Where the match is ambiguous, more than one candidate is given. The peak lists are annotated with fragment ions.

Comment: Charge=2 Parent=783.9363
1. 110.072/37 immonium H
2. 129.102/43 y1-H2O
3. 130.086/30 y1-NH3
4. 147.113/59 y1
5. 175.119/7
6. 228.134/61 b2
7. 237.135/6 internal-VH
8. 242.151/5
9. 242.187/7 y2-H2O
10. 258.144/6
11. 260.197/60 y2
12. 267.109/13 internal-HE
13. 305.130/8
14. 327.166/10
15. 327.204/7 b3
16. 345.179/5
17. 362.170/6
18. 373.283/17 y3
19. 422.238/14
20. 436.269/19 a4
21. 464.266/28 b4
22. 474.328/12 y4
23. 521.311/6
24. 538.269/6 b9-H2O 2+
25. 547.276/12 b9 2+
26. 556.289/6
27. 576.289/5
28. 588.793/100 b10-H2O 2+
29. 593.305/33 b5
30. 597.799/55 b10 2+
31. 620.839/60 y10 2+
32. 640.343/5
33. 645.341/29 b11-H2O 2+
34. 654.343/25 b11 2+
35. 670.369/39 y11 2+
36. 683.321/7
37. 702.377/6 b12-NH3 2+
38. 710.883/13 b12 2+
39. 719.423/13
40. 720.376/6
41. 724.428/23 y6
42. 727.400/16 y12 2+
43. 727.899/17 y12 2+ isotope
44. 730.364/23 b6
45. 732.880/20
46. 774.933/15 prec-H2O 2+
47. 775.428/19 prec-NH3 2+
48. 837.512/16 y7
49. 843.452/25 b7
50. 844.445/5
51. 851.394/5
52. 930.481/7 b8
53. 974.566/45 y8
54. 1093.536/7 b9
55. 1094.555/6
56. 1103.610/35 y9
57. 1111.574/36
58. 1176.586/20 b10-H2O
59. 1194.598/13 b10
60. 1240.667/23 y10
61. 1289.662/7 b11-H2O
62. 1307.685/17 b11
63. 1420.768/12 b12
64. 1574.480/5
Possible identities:
#1 LNVHEHISYTLLK (confident, 99%)
Mods: none
Mass error: +0.9 ppm
Intensity explained: 86%
Bonds covered: 12 of 12
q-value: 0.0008
From protein: Succinate--CoA ligase [ADP-forming] subunit beta, mitochondrial (PSYICH_LOCUS8601, A0A9P0CZ46)
Residues: 37-49
Protein's organism: Psylliodes chrysocephalus
Residues whose order the peaks leave open: none

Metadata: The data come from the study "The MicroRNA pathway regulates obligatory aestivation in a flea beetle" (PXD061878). Sample: Psylliodes chrysocephalus. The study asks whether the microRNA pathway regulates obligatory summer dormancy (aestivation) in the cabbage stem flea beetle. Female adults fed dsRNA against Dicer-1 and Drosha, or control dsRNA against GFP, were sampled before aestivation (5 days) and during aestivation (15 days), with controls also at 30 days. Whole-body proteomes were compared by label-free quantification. Sample conditions: material: whole body, adult females (pool of 4). Protease used: trypsin. The peptide ions were fragmented by HCD; the mass spectrometer was Q Exactive.